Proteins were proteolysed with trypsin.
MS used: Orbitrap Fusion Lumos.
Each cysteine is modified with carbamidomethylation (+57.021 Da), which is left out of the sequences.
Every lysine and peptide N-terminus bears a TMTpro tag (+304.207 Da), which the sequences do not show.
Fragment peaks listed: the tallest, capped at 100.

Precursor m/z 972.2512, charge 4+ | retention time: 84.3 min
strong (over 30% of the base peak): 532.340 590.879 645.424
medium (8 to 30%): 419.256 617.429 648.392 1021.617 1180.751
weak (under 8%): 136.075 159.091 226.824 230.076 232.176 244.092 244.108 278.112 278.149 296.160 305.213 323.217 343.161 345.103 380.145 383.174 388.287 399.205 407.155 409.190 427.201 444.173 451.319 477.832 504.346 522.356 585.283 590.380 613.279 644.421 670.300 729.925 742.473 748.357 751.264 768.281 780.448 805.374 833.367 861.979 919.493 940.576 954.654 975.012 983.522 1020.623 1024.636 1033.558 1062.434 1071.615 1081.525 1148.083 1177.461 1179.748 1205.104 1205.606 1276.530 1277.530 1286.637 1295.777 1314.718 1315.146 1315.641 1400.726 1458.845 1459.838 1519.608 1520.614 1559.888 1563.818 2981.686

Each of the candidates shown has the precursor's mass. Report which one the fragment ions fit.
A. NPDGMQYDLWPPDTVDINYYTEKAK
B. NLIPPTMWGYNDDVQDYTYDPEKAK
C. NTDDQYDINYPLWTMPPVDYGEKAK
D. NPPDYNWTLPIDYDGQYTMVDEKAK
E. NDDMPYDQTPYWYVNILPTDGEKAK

The answer is B. Matches among the b and y ions: 5 for A, 26 for B, 5 for C, 5 for D and 5 for E.

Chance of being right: 0.99
Fragment assignments:
136.075	Y immonium
159.091	W immonium
230.076	ND internal
244.092	QD internal
244.108	WG internal
278.112	YN internal
278.149	PPT-H2O internal
296.160	PPT internal
305.213	whole tag
343.161	DVQ internal
345.103	NDD internal
380.145	DYT internal
407.155	QDY internal
419.256	b1
427.201	PPTM internal
444.173	NDDV internal
451.319	y1
477.832	y3^2
504.346	a2
522.356	y2
532.340	b2
590.879	y5^2
613.279	PPTMW internal
617.429	a3
645.424	b3
648.392	y6^2
670.300	PPTMWG internal
729.925	y7^2
742.473	b4
780.448	y8^2
861.979	y9^2
919.493	y10^2
940.576	b6
954.654	y3
975.012	y11-NH3^2
983.522	y11^2
1071.615	b7
1148.083	y14^2
1180.751	y5
1205.104	y15^2
1286.637	y16^2
1295.777	y6
1314.718	b9
1315.146	y17^2
1315.641	y17^2+i
1458.845	y7
1459.838	y7+i
1559.888	y8